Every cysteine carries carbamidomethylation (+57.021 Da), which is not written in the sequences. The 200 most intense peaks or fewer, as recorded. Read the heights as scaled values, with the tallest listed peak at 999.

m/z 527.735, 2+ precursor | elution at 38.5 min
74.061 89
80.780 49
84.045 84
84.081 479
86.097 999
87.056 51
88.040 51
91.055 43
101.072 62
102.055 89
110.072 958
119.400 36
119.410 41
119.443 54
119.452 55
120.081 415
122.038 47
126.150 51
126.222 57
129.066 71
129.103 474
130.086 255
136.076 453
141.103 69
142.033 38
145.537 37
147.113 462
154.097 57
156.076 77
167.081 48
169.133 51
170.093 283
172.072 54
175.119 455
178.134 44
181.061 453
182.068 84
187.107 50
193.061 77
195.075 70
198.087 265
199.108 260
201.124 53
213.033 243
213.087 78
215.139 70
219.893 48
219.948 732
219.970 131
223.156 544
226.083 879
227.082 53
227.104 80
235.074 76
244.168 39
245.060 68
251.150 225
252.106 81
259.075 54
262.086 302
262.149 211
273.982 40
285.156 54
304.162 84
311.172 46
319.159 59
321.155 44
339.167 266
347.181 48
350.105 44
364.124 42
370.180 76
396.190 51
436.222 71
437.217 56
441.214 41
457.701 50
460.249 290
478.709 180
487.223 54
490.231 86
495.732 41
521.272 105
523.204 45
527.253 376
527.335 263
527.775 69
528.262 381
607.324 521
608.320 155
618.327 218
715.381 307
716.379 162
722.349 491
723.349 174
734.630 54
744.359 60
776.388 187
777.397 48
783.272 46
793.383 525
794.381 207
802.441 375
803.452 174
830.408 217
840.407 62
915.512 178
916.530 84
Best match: NM[+15.9949]ADFGVER (99%)
Mods: oxidation on M2
Protein match: Evolutionarily conserved signaling intermediate in Toll pathway, mitochondrial (ECSIT, Q9U6M0)
Location: 96-104
Taxon: Drosophila melanogaster
Neutral mass: 1053.455 Da
Order not shown by the fragments: N1-M2, G6-V7
Peak labels: [(793.383, "y7"), (607.324, "y5"), (722.349, "y6"), (175.119, "y1"), (120.081, "imm F"), (262.086, "b2"), (460.249, "y4"), (198.087, "b2-CH4SO"), (794.381, "y7 iso1"), (723.349, "y6 iso1"), (102.055, "imm E"), (84.045, "imm E-H2O"), (304.162, "y2"), (245.060, "b2-NH3"), (87.056, "a1"), (88.040, "imm D")]

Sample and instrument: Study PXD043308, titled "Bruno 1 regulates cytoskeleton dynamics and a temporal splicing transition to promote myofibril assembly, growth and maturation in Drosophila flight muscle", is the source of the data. The origin of the sample is Drosophila melanogaster. Sample details: material: flight muscle. The digestion used trypsin. Spectra from Q Exactive HF, fragmentation method HCD.